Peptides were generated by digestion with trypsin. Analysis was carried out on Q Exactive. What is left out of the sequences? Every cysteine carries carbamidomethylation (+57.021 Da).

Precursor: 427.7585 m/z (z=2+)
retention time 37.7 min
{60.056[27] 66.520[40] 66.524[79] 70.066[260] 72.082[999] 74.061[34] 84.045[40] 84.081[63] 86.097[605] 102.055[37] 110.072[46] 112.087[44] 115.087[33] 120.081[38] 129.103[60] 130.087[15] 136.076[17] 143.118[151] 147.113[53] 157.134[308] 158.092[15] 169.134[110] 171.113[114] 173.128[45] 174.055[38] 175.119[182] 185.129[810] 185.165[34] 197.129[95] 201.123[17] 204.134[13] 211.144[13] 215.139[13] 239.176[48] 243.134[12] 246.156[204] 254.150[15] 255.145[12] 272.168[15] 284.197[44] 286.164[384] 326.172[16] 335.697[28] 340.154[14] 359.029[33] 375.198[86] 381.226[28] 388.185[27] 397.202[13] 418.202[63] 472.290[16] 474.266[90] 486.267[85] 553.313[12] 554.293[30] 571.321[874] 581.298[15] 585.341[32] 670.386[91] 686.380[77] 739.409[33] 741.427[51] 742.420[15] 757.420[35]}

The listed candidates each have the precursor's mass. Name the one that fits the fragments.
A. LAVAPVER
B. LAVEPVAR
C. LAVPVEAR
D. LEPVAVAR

C

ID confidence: high, 99%
Marked peaks: 70.066 = immonium P | 72.082 = immonium V | 84.045 = immonium E-H2O | 86.097 = immonium L/I | 102.055 = immonium E | 112.087 = immonium R-NH3 | 143.118 = AV-CO internal | 157.134 = a2 | 158.092 = y1-NH3 | 169.134 = VP-CO internal | 171.113 = AV internal | 175.119 = y1 | 185.129 = b2 | 197.129 = VP internal | 246.156 = y2 | 284.197 = b3 | 286.164 = y5++ | 326.172 = PVE internal | 335.697 = y6++ | 375.198 = y3 | 474.266 = y4 | 553.313 = y5-H2O | 554.293 = y5-NH3 | 571.321 = y5 | 670.386 = y6 | 741.427 = y7